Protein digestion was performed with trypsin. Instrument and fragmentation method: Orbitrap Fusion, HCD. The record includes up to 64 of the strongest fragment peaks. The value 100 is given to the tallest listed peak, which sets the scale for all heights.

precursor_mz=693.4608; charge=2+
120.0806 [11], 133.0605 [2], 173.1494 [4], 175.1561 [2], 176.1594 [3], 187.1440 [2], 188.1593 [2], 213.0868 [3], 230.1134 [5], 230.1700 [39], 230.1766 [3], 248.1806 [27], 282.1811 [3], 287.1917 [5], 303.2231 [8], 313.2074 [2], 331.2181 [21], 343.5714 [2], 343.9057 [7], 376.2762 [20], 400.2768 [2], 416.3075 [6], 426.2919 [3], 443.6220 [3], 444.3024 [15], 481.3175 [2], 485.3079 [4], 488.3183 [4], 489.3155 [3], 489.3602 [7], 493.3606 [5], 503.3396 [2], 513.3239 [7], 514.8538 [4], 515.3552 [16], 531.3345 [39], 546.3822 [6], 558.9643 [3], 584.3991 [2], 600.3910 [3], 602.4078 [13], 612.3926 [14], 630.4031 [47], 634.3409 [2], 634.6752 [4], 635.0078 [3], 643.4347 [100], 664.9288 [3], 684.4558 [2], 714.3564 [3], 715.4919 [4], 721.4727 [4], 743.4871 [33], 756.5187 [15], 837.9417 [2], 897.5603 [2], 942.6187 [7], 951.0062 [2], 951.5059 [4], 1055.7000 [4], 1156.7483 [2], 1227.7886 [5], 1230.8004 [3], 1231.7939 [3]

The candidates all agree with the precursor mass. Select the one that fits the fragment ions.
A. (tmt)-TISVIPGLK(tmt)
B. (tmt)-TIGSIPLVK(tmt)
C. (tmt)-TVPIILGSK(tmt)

A fits best. Matches (b and y ions) = 13 for A, 5 for B and 3 for C.

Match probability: 99%
Fragment ions: whole tag (230.1700); a1 (303.2231); b1 (331.2181); y1 (376.2762); a2 (416.3075); b2-18 (426.2919); b2 (444.3024); y2 (489.3602); a3 (503.3396); b3-18 (513.3239); b3 (531.3345); y3 (546.3822); a4 (602.4078); b4-18 (612.3926); b4 (630.4031); y4 (643.4347); parent-18(2+) (684.4558); a5 (715.4919); b5 (743.4871); y5 (756.5187); b7 (897.5603); y7 (942.6187); y8 (1055.7000)